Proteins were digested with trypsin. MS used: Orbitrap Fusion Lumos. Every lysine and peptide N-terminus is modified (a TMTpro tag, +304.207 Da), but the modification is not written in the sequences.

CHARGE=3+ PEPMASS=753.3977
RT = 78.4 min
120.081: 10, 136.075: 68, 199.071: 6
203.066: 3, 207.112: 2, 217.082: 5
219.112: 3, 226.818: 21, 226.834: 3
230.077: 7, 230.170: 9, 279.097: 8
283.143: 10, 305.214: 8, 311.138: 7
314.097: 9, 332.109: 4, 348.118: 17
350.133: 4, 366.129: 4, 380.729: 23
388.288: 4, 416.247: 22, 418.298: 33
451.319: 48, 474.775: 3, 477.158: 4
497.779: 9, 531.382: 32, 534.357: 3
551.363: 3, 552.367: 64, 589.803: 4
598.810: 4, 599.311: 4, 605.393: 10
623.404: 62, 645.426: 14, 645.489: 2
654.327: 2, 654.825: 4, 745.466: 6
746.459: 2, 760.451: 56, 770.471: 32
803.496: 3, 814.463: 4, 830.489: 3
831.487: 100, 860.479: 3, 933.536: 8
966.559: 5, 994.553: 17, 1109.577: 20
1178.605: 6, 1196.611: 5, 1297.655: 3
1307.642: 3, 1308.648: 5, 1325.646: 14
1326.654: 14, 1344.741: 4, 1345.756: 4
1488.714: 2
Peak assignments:
831.487,b5
136.075,imm. Y
552.367,y2
623.404,y3
760.451,b4
451.319,y1
418.298,b1
770.471,y4
531.382,b2
1109.577,b7
994.553,b6
348.118,int(YDS-H2O)
1326.654,b9 M+1
645.426,b3
1325.646,b9
283.143,int(YF-CO)
120.081,imm. F
605.393,y3-H2O
314.097,int(DSE-H2O)
279.097,int(YD)
933.536,y5
305.214,cleaved tag
230.077,int(ND)
311.138,int(YF)
199.071,int(SE-H2O)
1178.605,b8-H2O
217.082,int(SE)
966.559,a6
1308.648,b9-H2O M+1
1196.611,b8
350.133,int(DAY)
332.109,int(DSE)
366.129,int(YDS)
814.463,b5-NH3
1307.642,b9-H2O
203.066,int(DS)
1297.655,a9
534.357,y2-H2O
219.112,int(FA)
803.496,a5
1488.714,b10
Peptide call: LINDAYDSEYFATK (0.99)
Modified residues: only the fixed ones
Formula: C91[13C]14H158N18[15N]4O32
Theoretical neutral mass: 2257.1764 Da
Precursor neutral mass: 2257.171 Da
Order not fixed by the main ion series: none